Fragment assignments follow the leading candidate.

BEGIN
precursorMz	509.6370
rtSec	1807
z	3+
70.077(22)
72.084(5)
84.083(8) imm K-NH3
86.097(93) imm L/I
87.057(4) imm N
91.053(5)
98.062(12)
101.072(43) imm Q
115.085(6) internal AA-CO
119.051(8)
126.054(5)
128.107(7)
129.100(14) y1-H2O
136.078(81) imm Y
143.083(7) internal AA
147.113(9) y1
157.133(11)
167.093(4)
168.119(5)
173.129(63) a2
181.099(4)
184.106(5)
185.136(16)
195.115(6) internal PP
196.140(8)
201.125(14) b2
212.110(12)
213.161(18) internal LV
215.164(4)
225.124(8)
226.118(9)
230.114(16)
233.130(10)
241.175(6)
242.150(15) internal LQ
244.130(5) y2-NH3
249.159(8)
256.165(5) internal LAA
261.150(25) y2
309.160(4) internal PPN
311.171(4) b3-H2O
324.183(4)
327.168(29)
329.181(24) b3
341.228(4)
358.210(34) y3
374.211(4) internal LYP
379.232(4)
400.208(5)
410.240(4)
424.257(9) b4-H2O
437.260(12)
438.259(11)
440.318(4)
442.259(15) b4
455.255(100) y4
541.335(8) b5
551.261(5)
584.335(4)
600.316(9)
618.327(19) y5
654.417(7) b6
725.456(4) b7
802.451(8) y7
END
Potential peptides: {"SLQLVLAALYPPNK": "99%"}
Elemental formula: C72H119N17O19; Calculated monoisotopic mass: 1525.8868 Da; Intensity explained: 70%; Bond coverage: 11 of 13; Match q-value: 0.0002; Observed mass: 1525.889 Da; Cleavage: one end was not made by the enzyme; Order not shown by the fragments: S1-L2, A8-L9

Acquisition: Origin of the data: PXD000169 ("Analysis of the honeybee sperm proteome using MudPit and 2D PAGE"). Sample source (organism): Apis mellifera. Conditions of this sample: material: sperm; time: adult male, 2-3 weeks after emergence; method: MudPIT, strong cation exchange then C18, Agilent QTOF. Enzyme used for proteolysis: trypsin.